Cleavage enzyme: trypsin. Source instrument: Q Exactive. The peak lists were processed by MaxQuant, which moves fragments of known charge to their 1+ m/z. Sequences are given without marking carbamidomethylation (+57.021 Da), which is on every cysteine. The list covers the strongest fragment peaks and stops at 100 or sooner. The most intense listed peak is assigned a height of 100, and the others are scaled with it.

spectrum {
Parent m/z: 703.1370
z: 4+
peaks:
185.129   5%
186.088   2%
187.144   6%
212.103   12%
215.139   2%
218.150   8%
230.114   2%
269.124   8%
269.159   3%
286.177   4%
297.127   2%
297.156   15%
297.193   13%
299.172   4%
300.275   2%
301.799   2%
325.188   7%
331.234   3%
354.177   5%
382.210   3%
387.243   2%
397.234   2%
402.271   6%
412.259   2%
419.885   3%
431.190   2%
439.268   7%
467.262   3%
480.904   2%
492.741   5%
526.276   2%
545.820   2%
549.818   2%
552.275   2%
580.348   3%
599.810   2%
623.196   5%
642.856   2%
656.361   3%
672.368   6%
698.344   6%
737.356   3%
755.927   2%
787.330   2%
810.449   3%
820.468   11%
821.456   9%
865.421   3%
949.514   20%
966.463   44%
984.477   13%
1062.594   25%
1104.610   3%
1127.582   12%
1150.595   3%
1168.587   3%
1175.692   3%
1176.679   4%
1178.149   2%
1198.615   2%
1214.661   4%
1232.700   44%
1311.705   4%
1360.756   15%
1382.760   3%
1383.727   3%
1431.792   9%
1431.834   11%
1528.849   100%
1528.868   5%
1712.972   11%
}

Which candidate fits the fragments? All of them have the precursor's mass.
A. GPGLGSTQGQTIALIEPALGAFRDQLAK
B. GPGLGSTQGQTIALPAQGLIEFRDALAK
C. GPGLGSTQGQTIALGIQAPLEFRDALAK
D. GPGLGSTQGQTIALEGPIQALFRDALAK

The answer is B, GPGLGSTQGQTIALPAQGLIEFRDALAK. Matching the b and y ions to the spectrum gives 13 for A, 18 for B, 16 for C and 14 for D.

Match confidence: very high
Explained peaks: 185.13: int IA; 186.09: int QG; 187.14: int TI-CO; 212.10: b3; 215.14: int TI; 218.15: y2; 230.11: int TQ; 286.18: int TIA; 297.16: int PAQ; 297.19: a4; 299.17: int QGL; 325.19: b4; 331.23: y3; 354.18: int PAQG; 382.21: b5; 402.27: y4; 467.26: int PAQGL; 552.28: b7-H2O; 580.35: int PAQGLI; 672.37: y12-NH3 2+; 698.34: b8; 737.36: b9-H2O; 755.93: y14-H2O 2+; 820.47: y7; 865.42: b10-H2O; 949.51: y8; 966.46: b11-H2O; 984.48: b11; 1062.59: y9; 1150.60: b13-H2O; 1168.59: b13; 1214.66: y23 2+; 1232.70: y11; 1360.76: y12; 1431.79: y13; 1528.85: y14; 1712.97: y16